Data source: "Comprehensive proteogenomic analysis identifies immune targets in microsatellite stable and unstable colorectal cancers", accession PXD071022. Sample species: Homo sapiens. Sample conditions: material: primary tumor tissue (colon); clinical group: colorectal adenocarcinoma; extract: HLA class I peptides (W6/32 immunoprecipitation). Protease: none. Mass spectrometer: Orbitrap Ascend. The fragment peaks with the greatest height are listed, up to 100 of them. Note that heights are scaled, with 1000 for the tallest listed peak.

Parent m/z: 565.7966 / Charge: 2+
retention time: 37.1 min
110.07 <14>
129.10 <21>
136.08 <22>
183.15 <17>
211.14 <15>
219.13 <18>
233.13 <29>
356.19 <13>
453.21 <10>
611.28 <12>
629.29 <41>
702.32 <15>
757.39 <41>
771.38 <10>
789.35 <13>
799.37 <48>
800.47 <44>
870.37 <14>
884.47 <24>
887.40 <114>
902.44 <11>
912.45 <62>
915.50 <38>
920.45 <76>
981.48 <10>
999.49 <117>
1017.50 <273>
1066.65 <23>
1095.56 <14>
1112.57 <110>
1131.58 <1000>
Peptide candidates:
- LPYKGSEHSL - 0.99
Precursor mass error: +1.7 ppm; Intensity explained: 34%; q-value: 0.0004; Protein: Carbonic anhydrase 4 (CA4, P22748); Protein positions: 121-130; Species: Homo sapiens; Residues the ladder does not order: G5-E7
Fragment assignments: immonium H at 110.07, immonium Y at 136.08, a2 at 183.15, b2 at 211.14, y2 at 219.13, y3 at 356.19, y6-H2O at 611.28, y6 at 629.29, y7 at 757.39, a8 at 884.47, y8-H2O at 902.44, b8 at 912.45, y8 at 920.45, b9-H2O at 981.48, b9 at 999.49, y9 at 1017.50